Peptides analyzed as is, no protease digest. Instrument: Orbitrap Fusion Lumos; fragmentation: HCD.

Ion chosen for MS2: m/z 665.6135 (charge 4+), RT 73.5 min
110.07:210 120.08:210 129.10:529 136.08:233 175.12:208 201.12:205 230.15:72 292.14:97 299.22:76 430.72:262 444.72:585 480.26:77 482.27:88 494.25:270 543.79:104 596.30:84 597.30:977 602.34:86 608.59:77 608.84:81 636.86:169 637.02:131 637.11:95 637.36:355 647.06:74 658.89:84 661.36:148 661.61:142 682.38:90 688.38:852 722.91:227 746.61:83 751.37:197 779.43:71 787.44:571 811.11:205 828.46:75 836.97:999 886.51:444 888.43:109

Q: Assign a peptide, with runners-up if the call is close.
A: DLPRDPGHVVEQLSRSLQTLKDR 99%

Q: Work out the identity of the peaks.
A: 110.07 (imm. H); 175.12 (y1); 201.12 (a2); 292.14 (int PGH); 444.72 (b8 2+); 482.27 (b4); 494.25 (b9 2+); 543.79 (b10 2+); 597.30 (b5); 602.34 (y10 2+); 636.86 (y22 4+); 637.02 (y16 3+); 637.11 (y22 4+ 13C); 658.89 (y11 2+); 661.36 (p-NH3 4+); 661.61 (p-NH3 4+ 13C); 688.38 (y18 3+); 722.91 (y12 2+); 751.37 (b7); 787.44 (y13 2+); 811.11 (y21 3+); 828.46 (y14-NH3 2+); 836.97 (y14 2+); 886.51 (y15 2+); 888.43 (b8)